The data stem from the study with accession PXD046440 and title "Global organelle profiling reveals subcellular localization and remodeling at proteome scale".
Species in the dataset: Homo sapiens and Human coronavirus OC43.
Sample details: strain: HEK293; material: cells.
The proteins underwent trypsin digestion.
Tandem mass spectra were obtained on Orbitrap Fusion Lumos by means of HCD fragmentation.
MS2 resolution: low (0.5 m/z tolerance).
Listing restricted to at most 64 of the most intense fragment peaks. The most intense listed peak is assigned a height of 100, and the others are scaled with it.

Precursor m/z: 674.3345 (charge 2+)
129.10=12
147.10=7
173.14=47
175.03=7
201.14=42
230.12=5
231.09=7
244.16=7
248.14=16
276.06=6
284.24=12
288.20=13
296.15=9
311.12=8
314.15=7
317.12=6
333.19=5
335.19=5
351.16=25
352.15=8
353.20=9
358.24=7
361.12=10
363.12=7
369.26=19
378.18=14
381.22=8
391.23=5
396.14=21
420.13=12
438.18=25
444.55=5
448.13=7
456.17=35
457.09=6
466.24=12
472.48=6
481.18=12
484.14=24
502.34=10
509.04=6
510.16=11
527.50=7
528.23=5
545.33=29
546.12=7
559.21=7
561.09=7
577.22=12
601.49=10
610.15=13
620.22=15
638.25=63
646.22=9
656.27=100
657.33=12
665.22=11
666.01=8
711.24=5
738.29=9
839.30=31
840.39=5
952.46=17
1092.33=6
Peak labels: 129.10 [y1-H2O], 147.10 [y1], 231.09 [a2], 378.18 [b3-H2O], 396.14 [b3], 420.13 [y7²⁺], 448.13 [y3-H2O], 466.24 [y3], 481.18 [a4], 509.04 [b4], 545.33 [y9²⁺], 610.15 [b5], 620.22 [y5-NH3], 665.22 [precursor-H2O²⁺], 711.24 [b6], 738.29 [y6], 839.30 [y7], 840.39 [y7 iso1], 952.46 [y8]
Possible sequences:
  EEHLTTNGYRK, 0.99
Modified residues: none | Formula: C57H90N18O20 | Monoisotopic mass: 1346.6579 Da | Precursor error: -2.5 ppm | Share of listed intensity explained: 27% | Backbone bonds with an ion: 7 of 10 | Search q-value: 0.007 | Taxon: Homo sapiens | Observed mass: 1346.654 Da